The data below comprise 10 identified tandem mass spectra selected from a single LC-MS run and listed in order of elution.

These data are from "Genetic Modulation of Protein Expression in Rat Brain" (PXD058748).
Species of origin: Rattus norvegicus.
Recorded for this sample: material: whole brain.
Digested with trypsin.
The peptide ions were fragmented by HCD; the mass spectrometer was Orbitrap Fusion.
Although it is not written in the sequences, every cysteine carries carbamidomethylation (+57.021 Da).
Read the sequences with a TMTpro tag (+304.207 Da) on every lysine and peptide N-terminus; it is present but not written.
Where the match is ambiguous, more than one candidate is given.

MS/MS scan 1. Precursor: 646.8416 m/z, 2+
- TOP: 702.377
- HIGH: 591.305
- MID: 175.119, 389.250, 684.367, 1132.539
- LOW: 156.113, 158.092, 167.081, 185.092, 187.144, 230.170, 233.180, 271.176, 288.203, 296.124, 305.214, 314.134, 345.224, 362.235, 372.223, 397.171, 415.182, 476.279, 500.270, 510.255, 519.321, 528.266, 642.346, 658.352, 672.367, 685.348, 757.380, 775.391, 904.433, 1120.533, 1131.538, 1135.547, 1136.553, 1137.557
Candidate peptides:
#1 GGGDPSETLR (confidence 99%)
Elemental formula: C47[13C]7H90N14[15N]2O20
Mass error: -0.5 ppm
Peak annotations:
175.119 y1
288.203 y2
389.250 y3
702.377 y6
362.235 b1
476.279 b3
591.305 b4
775.391 b6
904.433 b7
158.092 y1-NH3
271.176 y2-NH3
372.223 y3-NH3
684.367 y6-H2O
685.348 y6-NH3
757.380 b6-H2O
167.081 int. PS-H2O
185.092 int. PS
296.124 int. PSE-H2O
314.134 int. PSE
415.182 int. PSET
528.266 int. PSETL
305.214 cleaved tag

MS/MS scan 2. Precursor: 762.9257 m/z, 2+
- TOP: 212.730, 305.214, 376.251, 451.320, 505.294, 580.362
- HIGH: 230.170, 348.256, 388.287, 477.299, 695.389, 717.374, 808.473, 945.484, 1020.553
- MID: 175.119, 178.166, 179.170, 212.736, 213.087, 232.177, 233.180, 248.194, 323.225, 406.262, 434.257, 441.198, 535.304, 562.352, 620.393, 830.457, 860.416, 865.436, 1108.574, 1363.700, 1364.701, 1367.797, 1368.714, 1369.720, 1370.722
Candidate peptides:
#1 AEPDLDEK (confidence 99%)
Elemental formula: C54[13C]14H111N11[15N]4O23
Mass error: +2.6 ppm
Protein: Heparan-alpha-glucosaminide N-acetyltransferase (Hgsnat, A0A8I5ZT54)
Location: 67-74
Peak annotations:
451.320 y1
580.362 y2
695.389 y3
808.473 y4
1020.553 y6
376.251 b1
505.294 b2
717.374 b4
830.457 b5
945.484 b6
562.352 y2-H2O
348.256 a1
477.299 a2
213.087 int. PD
441.198 int. PDLD
305.214 cleaved tag

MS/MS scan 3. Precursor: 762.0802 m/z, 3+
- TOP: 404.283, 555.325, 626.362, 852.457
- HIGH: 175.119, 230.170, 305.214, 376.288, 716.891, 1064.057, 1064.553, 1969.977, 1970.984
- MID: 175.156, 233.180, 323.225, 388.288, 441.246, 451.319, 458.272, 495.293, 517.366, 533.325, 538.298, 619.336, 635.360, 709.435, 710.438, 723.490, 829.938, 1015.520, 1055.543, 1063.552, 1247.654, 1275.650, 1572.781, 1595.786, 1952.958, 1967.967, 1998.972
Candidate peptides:
#1 VECGSKYPEAPPSVR (confidence 99%)
Elemental formula: C88[13C]14H164N22[15N]4O30S
Mass error: +0.4 ppm
Protein: Ubiquitin-conjugating enzyme E2 variant 2 (Ube2v2, Q7M767)
Location: 67-81
Peak annotations:
175.119 y1
458.272 y4
555.325 y5
626.362 y6
852.457 y8
1015.520 y9
404.283 b1
533.325 b2
635.360 b6++
716.891 b7++
829.938 b9++
441.246 y4-NH3
538.298 y5-NH3
376.288 a1
305.214 cleaved tag

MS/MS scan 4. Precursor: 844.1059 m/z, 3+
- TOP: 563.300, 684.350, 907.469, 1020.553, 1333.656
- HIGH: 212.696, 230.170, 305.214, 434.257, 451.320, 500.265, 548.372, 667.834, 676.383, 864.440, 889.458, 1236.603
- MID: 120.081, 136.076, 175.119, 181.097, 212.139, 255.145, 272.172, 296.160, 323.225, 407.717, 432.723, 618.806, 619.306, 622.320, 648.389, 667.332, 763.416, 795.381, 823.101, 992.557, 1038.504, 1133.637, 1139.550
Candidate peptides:
#1 EELSSGLLPPTSSPM[Oxidation]PSPMPR (confidence 90%)
Elemental formula: C103[13C]7H181N25[15N]2O36S2
Mass error: +7.1 ppm
Protein: Microtubule-associated protein (Map4, A0A8I5ZRQ1)
Location: 328-348
Peak annotations:
175.119 y1
272.172 y2
500.265 y4
684.350 y6
434.257 b1
563.300 b2
676.383 b3
763.416 b4
907.469 b6
1020.553 b7
1133.637 b8
255.145 y2-NH3
864.440 y8-CH4SO
1038.504 y10-CH4SO
1139.550 y11-CH4SO
1236.603 y12-CH4SO
1333.656 y13-CH4SO
889.458 b6-H2O
648.389 a3
992.557 a7
296.160 int. PPT
305.214 cleaved tag

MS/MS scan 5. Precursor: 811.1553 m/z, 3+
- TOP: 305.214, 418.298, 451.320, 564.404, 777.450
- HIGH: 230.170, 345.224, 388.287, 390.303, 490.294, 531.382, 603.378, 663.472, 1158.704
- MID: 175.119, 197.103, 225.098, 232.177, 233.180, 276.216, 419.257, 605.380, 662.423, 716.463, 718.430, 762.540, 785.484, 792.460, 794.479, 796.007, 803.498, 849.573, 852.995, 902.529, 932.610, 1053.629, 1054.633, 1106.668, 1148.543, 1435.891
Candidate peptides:
#1 ILMDKPEM[Oxidation]SVVLK (confidence 99%)
Elemental formula: C91[13C]21H194N18[15N]6O29S2
Mass error: +1.2 ppm
Protein: Aminopeptidase (Npepps, F1M9V7)
Location: 560-572
Peak annotations:
451.320 y1
564.404 y2
663.472 y3
762.540 y4
849.573 y5
418.298 b1
531.382 b2
662.423 b3
777.450 b4
605.380 b5++
718.430 b7++
932.610 y6-CH4SO
490.294 y6-NH3++
1158.704 y8-CH4SO
390.303 a1
792.460 int. LMDK
305.214 cleaved tag

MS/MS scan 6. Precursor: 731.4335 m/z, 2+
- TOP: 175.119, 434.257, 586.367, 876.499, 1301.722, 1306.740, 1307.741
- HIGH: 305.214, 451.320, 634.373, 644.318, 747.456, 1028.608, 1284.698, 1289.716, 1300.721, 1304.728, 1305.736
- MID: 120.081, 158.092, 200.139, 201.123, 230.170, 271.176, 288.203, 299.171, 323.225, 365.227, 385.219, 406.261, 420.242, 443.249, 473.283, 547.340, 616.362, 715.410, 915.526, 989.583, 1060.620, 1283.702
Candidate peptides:
#1 ELSIELANIR (confidence 99%)
Elemental formula: C58[13C]7H113N15[15N]2O20
Mass error: +0.1 ppm
Protein: RCG42525 (Mtus2, A6K190)
Location: 38-47
Peak annotations:
175.119 y1
288.203 y2
473.283 y4
586.367 y5
715.410 y6
915.526 y8
1028.608 y9
434.257 b1
547.340 b2
634.373 b3
747.456 b4
876.499 b5
989.583 b6
1060.620 b7
158.092 y1-NH3
271.176 y2-NH3
385.219 y3-NH3
616.362 b3-H2O
406.261 a1
201.123 int. LS
299.171 int. LAN
443.249 int. LSIE
305.214 cleaved tag

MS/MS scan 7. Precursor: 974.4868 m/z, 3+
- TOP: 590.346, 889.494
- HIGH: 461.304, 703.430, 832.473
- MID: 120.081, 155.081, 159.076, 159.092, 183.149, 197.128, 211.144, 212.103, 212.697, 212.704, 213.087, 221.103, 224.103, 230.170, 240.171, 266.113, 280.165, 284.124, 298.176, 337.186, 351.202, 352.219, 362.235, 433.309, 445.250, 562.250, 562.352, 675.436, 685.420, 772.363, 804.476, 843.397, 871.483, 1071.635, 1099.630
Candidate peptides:
#1 GVEIEGPLSAQTNWDIAHM[Oxidation]ISGFE (confidence 90%)
Elemental formula: C123[13C]7H198N30[15N]2O42S
Mass error: +5.1 ppm
Protein: Proteasome subunit beta type-4 (Psmb4, P34067)
Location: 240-263
Peak annotations:
362.235 b1
461.304 b2
590.346 b3
703.430 b4
832.473 b5
889.494 b6
1099.630 b8
772.363 y7-CH4SO
843.397 y8-CH4SO
685.420 b4-H2O
871.483 b6-H2O
433.309 a2
562.352 a3
675.436 a4
804.476 a5
1071.635 a8
155.081 int. GP
159.076 int. SA
183.149 int. PL-CO
211.144 int. PL
266.113 int. EGP-H2O
280.165 int. PLS-H2O
284.124 int. EGP
298.176 int. PLS
120.081 F immonium
159.092 W immonium

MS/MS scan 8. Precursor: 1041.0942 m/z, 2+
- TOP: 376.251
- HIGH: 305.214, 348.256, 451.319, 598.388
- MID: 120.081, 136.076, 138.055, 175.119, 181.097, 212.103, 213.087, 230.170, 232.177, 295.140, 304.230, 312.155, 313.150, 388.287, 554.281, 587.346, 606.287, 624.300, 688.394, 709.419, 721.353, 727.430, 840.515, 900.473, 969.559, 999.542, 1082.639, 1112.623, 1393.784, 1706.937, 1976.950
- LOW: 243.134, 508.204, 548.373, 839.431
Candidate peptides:
#1 APNTPDVLEIEFK (confidence 99%)
Elemental formula: C83[13C]14H155N17[15N]4O28
Mass error: +1.8 ppm
Protein: Argininosuccinate synthase (Ass1, P09034)
Location: 216-228
Peak annotations:
451.319 y1
598.388 y2
727.430 y3
840.515 y4
969.559 y5
1082.639 y6
1393.784 y9
376.251 b1
587.346 b3
688.394 b4
900.473 b6
999.542 b7
1112.623 b8
709.419 y3-H2O
348.256 a1
212.103 int. PN
213.087 int. PD
243.134 int. LE
295.140 int. PNT-H2O
312.155 int. PDV
313.150 int. PNT
554.281 int. PDVLE
624.300 int. PNTPDV
120.081 F immonium
305.214 cleaved tag

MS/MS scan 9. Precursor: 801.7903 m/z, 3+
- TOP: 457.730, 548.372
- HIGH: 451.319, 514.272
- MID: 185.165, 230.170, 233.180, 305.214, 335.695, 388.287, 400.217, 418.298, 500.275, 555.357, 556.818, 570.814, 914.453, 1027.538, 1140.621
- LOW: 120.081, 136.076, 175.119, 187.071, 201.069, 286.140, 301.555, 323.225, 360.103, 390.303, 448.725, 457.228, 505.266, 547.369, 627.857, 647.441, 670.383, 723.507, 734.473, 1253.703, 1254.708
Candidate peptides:
#1 LHDEDLLLVEGMSVPK (confidence 99%)
Elemental formula: C95[13C]14H181N21[15N]4O32S
Mass error: +4.8 ppm
Protein: Bifunctional UDP-N-acetylglucosamine 2-epimerase/N-acetylmannosamine kinase (Gne, O35826)
Location: 603-618
Peak annotations:
451.319 y1
548.372 y2
647.441 y3
734.473 y4
418.298 b1
555.357 b2
670.383 b3
335.695 b3++
400.217 b4++
914.453 b5
457.730 b5++
1027.538 b6
514.272 b6++
1140.621 b7
570.814 b7++
1253.703 b8
448.725 b5-H2O++
505.266 b6-H2O++
390.303 a1
187.071 int. EG
286.140 int. VEG
360.103 int. DED
305.214 cleaved tag
1254.708 b8 iso1

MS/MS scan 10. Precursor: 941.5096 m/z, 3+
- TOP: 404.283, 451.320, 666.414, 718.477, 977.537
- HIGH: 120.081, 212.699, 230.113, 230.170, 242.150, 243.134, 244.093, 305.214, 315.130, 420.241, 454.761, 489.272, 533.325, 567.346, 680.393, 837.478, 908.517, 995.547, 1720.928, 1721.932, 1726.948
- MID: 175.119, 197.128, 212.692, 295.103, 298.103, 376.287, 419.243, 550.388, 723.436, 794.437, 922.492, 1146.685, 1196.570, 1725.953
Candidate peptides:
#1 DLFNQCNVPFHPPSFPAVK (confidence 90%)
Elemental formula: C119[13C]14H198N28[15N]4O33S
Mass error: +7.0 ppm
Protein: MKI67 FHA domain-interacting nucleolar phosphoprotein (Nifk, Q5RJM0)
Location: 128-146
Peak annotations:
451.320 y1
550.388 y2
718.477 y4
1146.685 y8
420.241 b1
533.325 b2
680.393 b3
794.437 b4
922.492 b5
1196.570 b7
120.081 F immonium
305.214 cleaved tag